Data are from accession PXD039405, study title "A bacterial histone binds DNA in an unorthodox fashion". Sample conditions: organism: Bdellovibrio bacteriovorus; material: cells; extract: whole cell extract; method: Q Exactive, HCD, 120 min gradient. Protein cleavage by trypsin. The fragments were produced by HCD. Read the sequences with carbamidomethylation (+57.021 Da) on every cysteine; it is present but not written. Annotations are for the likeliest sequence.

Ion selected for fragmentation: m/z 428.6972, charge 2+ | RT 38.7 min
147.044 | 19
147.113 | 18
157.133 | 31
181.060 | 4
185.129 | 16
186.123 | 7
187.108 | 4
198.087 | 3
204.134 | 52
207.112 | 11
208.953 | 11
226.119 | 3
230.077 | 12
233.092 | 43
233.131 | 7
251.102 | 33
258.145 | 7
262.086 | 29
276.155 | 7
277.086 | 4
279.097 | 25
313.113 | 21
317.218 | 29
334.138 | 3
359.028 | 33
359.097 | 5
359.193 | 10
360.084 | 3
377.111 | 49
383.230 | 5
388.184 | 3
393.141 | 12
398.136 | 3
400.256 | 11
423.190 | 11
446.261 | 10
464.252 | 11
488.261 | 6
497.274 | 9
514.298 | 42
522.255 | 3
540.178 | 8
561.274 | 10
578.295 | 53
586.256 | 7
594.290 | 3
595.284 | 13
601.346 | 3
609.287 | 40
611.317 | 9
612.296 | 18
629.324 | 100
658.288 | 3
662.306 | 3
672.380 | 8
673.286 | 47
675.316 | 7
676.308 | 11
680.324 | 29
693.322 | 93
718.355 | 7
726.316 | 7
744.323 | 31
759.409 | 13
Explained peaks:
- 147.113: y1
- 186.123: y2-H2O
- 187.108: y2-NH3
- 204.134: y2
- 251.102: a2
- 279.097: b2
- 317.218: y3
- 377.111: DNM(ox) internal
- 393.141: b3
- 400.256: y4-CH4SO
- 464.252: y4
- 514.298: y5-CH4SO
- 540.178: b4
- 561.274: y5-NH3
- 578.295: y5
- 629.324: y6-CH4SO
- 675.316: y6-H2O
- 693.322: y6
Peptide matches: {"YDNM(ox)IGK": 0.99}
Formula: C36H57N9O13S
Theoretical neutral mass: 855.3797 Da
Mass error: +0.2 ppm
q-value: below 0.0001
Observed mass: 855.380 Da